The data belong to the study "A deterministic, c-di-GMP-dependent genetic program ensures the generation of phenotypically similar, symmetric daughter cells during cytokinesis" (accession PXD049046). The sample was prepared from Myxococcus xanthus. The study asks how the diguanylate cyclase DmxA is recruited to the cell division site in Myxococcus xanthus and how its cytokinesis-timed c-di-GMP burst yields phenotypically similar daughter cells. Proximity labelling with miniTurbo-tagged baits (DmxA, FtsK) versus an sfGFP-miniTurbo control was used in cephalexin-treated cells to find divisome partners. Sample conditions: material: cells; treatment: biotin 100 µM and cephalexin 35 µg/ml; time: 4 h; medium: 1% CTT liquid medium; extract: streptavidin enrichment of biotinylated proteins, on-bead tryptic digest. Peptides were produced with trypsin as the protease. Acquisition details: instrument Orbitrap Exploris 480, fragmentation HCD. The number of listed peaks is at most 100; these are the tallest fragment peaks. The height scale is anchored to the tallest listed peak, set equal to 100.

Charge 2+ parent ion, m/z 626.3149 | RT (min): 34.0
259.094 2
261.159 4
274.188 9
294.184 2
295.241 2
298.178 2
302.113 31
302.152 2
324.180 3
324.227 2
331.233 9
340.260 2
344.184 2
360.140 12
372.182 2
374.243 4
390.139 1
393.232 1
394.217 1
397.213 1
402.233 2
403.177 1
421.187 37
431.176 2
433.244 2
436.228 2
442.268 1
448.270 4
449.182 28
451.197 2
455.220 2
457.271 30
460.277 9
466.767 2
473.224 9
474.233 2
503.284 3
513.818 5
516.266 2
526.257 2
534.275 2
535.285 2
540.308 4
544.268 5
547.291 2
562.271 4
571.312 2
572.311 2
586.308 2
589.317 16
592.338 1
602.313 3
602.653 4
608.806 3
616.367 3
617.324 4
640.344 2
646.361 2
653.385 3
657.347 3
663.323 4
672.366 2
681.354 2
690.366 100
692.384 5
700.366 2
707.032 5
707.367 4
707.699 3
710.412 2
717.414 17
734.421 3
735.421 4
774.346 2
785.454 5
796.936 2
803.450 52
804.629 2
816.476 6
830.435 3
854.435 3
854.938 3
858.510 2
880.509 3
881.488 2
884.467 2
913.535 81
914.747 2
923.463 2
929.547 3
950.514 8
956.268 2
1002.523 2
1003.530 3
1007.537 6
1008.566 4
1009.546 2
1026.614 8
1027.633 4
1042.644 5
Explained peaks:
int. EE: 259.094
int. FI: 261.159
b3+: 302.113
y3+: 331.233
int. ITE: 344.184
int. TEE: 360.140
y7++: 402.233
a4+: 421.187
b4-H2O+: 431.176
y4-H2O+: 442.268
b4+: 449.182
y4+: 460.277
int. ITEE: 473.224
y10-NH3++: 544.268
b5+: 562.271
y5-H2O+: 571.312
y5+: 589.317
b6+: 663.323
y6-H2O+: 672.366
y6+: 690.366
b7-H2O+: 774.346
y7+: 803.450
y8+: 950.514
y9+: 1007.537
Putative IDs: {"FN[Ammonia-loss]GFITEELAK": "75%"}